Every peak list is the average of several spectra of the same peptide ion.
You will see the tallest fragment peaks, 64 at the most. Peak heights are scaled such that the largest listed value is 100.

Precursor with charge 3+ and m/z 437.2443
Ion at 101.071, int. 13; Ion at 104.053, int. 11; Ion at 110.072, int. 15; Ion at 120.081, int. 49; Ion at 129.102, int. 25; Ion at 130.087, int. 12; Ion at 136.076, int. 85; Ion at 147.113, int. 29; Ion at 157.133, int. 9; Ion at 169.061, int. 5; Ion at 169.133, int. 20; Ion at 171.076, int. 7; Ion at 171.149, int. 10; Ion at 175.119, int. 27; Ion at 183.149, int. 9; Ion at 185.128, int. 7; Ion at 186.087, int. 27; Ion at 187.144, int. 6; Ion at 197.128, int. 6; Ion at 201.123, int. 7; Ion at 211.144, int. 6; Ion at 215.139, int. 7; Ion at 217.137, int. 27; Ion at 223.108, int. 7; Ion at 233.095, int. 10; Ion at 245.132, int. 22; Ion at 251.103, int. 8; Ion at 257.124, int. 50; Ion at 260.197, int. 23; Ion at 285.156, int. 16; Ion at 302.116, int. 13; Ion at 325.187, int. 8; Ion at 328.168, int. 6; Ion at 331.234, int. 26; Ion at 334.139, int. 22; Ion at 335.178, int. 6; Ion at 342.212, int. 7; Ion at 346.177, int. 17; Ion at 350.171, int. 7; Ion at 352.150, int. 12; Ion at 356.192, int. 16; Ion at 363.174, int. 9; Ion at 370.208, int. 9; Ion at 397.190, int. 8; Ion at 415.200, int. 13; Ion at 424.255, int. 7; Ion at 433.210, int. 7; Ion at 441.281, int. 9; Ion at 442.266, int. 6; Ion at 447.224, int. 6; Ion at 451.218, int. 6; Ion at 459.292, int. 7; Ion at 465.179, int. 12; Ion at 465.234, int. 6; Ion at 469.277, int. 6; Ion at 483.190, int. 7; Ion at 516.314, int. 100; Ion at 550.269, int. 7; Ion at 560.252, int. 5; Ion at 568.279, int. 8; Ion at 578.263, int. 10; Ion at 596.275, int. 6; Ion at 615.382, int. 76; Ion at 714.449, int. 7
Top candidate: IMTSYVVGQALK
Chance of being right: 99%
Other possibilities: none
Modified residues: none
Chemical formula: C59H100N14O17S
Source protein: D-alanyl-D-alanine carboxypeptidase DacC (dacC, P08506)
Residues: 70-81
Order not fixed by the main ion series: I1-M2
Labelled peaks: imm(Q) 101.071; imm(M) 104.053; y1-H2O+ 129.102; y1-NH3+ 130.087; imm(Y) 136.076; y1+ 147.113; internal-AL-CO 157.133; internal-AL 185.128; internal-GQ 186.087; a2+ 217.137; internal-SY-CO 223.108; internal-MT 233.095; b2+ 245.132; internal-SY 251.103; internal-GQA 257.124; y2+ 260.197; internal-VGQ 285.156; b3-H2O+ 328.168; y3+ 331.234; internal-TSY-H2O 334.139; b3+ 346.177; internal-SYV 350.171; internal-TSY 352.150; internal-VGQA 356.192; internal-GQAL 370.208; b4-H2O+ 415.200; b4+ 433.210; y4-H2O+ 441.281; y4-NH3+ 442.266; internal-TSYV 451.218; y4+ 459.292; internal-MTSY 483.190; y5+ 516.314; a5+ 568.279; b5-H2O+ 578.263; b5+ 596.275; y6+ 615.382; y7+ 714.449

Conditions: This one is from Escherichia coli. Which fragmentation method? HCD.